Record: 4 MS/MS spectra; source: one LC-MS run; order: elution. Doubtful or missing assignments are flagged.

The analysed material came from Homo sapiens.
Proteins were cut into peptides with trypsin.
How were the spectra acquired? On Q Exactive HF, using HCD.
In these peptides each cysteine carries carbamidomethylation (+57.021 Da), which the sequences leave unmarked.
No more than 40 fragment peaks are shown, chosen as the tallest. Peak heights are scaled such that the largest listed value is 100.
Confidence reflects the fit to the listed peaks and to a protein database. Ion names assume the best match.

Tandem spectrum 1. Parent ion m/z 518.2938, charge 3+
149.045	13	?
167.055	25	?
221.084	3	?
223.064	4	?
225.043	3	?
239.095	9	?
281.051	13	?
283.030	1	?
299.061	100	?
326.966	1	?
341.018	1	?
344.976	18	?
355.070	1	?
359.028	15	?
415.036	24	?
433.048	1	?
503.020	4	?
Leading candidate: no reliable match

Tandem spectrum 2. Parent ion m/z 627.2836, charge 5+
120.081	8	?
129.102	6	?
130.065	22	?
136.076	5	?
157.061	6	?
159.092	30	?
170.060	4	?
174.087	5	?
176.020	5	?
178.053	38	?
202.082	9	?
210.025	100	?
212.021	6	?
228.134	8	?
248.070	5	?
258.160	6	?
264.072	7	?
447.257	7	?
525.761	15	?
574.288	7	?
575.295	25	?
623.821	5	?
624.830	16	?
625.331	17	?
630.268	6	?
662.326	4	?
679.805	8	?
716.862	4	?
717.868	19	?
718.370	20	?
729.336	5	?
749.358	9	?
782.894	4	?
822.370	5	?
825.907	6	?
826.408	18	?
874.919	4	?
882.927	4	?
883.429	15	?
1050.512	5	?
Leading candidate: not identified

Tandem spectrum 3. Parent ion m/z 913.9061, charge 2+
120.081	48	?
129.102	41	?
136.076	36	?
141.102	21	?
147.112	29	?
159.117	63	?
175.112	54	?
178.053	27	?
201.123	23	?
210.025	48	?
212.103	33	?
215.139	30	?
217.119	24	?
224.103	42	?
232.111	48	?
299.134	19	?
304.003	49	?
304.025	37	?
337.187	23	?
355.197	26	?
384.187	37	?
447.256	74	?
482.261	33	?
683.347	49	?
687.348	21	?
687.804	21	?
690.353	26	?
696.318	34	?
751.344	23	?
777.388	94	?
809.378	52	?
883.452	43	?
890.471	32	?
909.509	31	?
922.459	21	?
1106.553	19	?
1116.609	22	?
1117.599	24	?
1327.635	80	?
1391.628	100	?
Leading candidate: not identified

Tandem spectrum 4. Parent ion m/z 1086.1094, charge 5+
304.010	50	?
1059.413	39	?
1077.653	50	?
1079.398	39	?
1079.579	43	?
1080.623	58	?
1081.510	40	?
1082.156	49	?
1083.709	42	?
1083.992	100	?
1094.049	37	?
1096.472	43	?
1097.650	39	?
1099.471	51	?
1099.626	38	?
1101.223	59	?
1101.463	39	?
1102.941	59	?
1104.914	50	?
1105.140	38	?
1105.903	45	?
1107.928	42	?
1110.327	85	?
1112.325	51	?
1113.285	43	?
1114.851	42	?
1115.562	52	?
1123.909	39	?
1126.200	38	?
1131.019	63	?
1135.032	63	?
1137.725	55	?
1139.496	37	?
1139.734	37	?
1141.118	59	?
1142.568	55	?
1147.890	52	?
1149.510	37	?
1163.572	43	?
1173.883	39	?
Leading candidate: unidentified